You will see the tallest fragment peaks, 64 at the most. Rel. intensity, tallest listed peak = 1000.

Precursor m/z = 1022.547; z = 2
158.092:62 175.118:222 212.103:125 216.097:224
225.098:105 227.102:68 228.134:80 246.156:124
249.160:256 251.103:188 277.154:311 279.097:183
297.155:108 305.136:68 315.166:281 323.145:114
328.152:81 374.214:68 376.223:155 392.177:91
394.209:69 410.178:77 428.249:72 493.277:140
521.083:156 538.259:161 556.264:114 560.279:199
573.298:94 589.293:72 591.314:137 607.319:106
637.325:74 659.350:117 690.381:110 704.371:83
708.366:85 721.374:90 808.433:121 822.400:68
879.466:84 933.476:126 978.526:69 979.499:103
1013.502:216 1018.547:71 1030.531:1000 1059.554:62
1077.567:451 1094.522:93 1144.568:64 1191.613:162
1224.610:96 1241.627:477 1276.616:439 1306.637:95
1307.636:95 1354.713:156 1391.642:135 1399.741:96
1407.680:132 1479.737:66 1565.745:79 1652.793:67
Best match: YIVSQVLPNPPQAVNNYK (prob. 0.99)
Modified residues: none
Elemental formula: C94H146N24O27
From protein: Spindle and kinetochore-associated protein 3 (SKA3, Q8IX90)
Neutral mass: 2043.079 Da
Residues the ladder does not order: Y1-I2, S4-Q5, P11-Q12, N15-K18
Assigned peaks: a2 at 249.16 | b2 at 277.15 | int. PQA at 297.16 | int. VSQ at 315.17 | b3 at 376.22 | int. PPQA at 394.21 | int. IVSQ at 428.25 | int. PPQAV at 493.28 | y4 at 538.26 | b5-H2O at 573.30 | b5 at 591.31 | int. PPQAVN at 607.32 | y5 at 637.33 | b6 at 690.38 | y6 at 708.37 | y8 at 933.48 | y9-NH3 at 1013.50 | y9 at 1030.53 | y10 at 1144.57 | y11-NH3 at 1224.61 | y11 at 1241.63 | y12 at 1354.71

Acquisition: Sample from Homo sapiens. Sample details: strain: OSU-CLL; material: cells; treatment: alkyne-tagged analog 19; time: 2 h; extract: click-chemistry biotin azide streptavidin pull-down, tryptic digest. Proteins were subjected to digestion with trypsin. Spectra were recorded on Orbitrap Fusion Lumos using HCD fragmentation.